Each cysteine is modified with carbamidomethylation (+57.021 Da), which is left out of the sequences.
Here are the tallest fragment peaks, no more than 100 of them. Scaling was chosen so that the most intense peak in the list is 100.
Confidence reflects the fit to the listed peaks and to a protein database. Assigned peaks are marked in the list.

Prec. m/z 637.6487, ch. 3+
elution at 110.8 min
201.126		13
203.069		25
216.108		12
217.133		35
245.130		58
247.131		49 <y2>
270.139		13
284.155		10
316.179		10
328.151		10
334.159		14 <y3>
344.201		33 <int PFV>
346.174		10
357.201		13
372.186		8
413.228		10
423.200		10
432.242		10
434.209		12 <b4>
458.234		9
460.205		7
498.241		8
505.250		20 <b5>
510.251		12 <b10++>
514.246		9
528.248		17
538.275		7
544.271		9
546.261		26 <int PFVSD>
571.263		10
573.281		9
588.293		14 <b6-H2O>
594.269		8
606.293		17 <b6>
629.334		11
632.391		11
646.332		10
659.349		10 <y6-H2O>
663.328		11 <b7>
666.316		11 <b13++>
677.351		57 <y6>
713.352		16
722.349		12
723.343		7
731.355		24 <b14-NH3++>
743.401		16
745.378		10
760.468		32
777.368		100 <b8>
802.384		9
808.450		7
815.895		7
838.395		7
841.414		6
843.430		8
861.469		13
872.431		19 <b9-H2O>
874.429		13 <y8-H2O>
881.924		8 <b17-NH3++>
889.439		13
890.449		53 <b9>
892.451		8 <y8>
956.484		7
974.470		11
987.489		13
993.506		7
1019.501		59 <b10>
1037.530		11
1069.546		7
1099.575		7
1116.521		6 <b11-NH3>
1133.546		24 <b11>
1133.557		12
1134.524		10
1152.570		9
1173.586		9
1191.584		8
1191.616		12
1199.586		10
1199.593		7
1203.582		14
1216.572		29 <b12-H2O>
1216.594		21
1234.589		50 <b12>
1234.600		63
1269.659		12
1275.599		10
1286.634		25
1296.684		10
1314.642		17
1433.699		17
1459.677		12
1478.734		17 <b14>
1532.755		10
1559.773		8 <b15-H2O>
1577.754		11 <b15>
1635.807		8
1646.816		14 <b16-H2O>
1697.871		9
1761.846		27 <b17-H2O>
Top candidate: KSM(ox)AATGNLENTPFVSDL [confident, 99%]
Elemental formula: C81H131N21O30S; Theoretical neutral mass: 1909.9091 Da; Matched intensity: 46%; Bond coverage: 13 of 17; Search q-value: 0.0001; Precursor neutral mass: 1909.924 Da

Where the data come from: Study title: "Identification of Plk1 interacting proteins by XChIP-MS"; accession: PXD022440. Derived from Xenopus laevis. The sample: material: chromatin immunoprecipitate from sperm nuclei replicated in egg extract; extract: formaldehyde cross-linked chromatin immunoprecipitation, in-gel tryptic digest. Protein digestion was performed with trypsin. The peptides were measured on TripleTOF 4600.